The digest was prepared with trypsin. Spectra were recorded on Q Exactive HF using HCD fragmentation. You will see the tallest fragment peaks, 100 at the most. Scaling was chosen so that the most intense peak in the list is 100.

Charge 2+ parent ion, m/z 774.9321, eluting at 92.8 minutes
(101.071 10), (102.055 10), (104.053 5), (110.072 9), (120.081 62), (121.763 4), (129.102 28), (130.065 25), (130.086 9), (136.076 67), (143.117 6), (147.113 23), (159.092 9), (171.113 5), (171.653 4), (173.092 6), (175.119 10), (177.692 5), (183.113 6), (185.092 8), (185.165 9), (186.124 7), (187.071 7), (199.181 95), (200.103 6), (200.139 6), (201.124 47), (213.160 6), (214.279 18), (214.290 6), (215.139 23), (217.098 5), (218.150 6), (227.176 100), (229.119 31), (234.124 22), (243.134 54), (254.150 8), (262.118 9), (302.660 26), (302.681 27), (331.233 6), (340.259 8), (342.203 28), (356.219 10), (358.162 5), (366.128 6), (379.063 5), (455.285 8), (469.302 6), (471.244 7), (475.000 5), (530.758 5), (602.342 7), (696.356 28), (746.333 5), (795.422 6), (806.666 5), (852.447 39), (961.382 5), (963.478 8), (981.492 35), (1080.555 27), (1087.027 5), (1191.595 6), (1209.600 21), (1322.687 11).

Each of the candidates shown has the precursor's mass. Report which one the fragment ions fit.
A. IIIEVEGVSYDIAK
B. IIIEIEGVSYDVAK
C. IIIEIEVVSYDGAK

Candidate A, IIIEVEGVSYDIAK. Counting the matched b and y ions gives 13 for A, 8 for B and 8 for C.

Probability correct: 0.99
Fragment annotation:
| m/z | ion |
|---|---|
| 227.176 | b2 |
| 199.181 | a2 |
| 136.076 | immonium Y |
| 243.134 | IE internal |
| 201.124 | y2-NH3 |
| 852.447 | y8 |
| 981.492 | y9 |
| 229.119 | EV internal |
| 696.356 | y6 |
| 342.203 | IEV internal |
| 129.102 | y1-H2O |
| 1080.555 | y10 |
| 147.113 | y1 |
| 215.139 | IE-CO internal |
| 1209.600 | y11 |
| 1322.687 | y12 |
| 102.055 | immonium E |
| 356.219 | IIE internal |
| 130.086 | y1-NH3 |
| 340.259 | b3 |
| 455.285 | IIEV internal |
| 963.478 | y9-H2O |
| 187.071 | EG internal |
| 471.244 | IEVE internal |
| 469.302 | b4 |
| 200.139 | y2-H2O |
| 366.128 | SYD internal |
| 218.150 | y2 |
| 795.422 | y7 |
| 1191.595 | y11-H2O |
| 331.233 | y3 |
| 358.162 | EVE internal |